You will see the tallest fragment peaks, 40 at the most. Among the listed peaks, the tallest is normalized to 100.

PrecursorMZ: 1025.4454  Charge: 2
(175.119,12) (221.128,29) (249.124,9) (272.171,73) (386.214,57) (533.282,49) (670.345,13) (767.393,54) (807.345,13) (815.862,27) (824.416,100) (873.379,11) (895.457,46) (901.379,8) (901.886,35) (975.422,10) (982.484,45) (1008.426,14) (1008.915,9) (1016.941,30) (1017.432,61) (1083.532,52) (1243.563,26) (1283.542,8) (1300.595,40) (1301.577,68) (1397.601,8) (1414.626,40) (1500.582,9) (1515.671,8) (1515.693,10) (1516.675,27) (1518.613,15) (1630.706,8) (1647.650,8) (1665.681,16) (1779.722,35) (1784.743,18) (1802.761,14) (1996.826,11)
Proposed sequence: TFGDNTNGC(+57.02)TSAGPHFNPR, 0.99
Modified residues: carbamidomethylation on C9
Molecular formula: C85H124N28O30S
Bond coverage: 15 of 18
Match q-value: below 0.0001
Source protein: Superoxide dismutase [Cu-Zn] (SMACR_05035, A0A8S9A5J0)
Location: 50-68
Termini: one end was not made by the enzyme
Interpreted peaks:
- y1 +R, 175.119
- y2 +P, 272.171
- y3 +N, 386.214
- y4 +F, 533.282
- y5 +H, 670.345
- y6 +P, 767.393
- y7 +G, 824.416
- y8 +A, 895.457
- y9 +S, 982.484
- y10 +T, 1083.532
- y11 +C(+57.02), 1243.563
- y12 +G, 1300.595
- y13 +N, 1414.626
- y14 +T, 1515.671
- y17^2+ +GDN, 901.379
- b2 +TF, 249.124
- y13-NH3, 1397.601
- y17-NH3, 1784.743
- b15-NH3, 1500.582
- b16-NH3, 1647.650
- a2, 221.128

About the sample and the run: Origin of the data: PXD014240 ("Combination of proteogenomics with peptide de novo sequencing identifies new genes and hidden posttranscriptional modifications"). Sample source (organism): Sordaria macrospora. The sample: strain: R19027 (wild type); genotype: wild type; genome: PRJNA391581; material: mycelium; time: 7 days; medium: BMM liquid medium; method: trypsin digestion, pH 8. The enzyme used for digestion was trypsin.